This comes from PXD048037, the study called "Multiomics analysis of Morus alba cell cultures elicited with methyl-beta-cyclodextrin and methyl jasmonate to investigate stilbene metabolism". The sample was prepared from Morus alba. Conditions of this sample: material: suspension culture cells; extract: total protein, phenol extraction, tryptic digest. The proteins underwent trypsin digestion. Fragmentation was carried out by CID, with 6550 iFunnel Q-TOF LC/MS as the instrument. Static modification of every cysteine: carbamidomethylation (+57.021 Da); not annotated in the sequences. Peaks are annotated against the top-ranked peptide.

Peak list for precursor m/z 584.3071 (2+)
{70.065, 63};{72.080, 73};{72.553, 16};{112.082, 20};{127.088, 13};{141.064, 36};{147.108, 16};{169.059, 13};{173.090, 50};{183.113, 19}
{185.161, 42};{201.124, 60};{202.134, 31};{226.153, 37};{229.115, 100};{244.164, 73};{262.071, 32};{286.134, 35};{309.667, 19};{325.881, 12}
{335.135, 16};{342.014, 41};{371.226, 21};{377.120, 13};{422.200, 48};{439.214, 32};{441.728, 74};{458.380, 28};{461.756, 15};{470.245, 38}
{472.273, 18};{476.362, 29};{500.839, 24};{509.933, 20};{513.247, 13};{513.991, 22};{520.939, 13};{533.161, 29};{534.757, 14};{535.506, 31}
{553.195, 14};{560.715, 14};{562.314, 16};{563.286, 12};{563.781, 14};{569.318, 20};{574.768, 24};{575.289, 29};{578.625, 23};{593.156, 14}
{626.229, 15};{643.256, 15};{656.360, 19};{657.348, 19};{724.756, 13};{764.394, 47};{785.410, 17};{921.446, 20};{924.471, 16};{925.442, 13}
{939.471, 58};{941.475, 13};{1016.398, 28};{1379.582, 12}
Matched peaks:
immonium P 70.065
immonium V 72.080
a2 201.124
y2-18 226.153
b2 229.115
y2 244.164
b3 286.134
y8^2 441.728
y9^2 470.245
y10^2 534.757
y5 569.318
parent-18^2 575.289
y6 656.360
y7 785.410
y9-18 921.446
y9 939.471
Best match: VEGPESDPLPK
Estimated probability: 90%
Modified residues: none; Calculated monoisotopic mass: 1166.5819 Da; Precursor error: +15.2 ppm; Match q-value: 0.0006; Observed mass: 1166.600 Da; Order taken from the database: D7-L9, P10-K11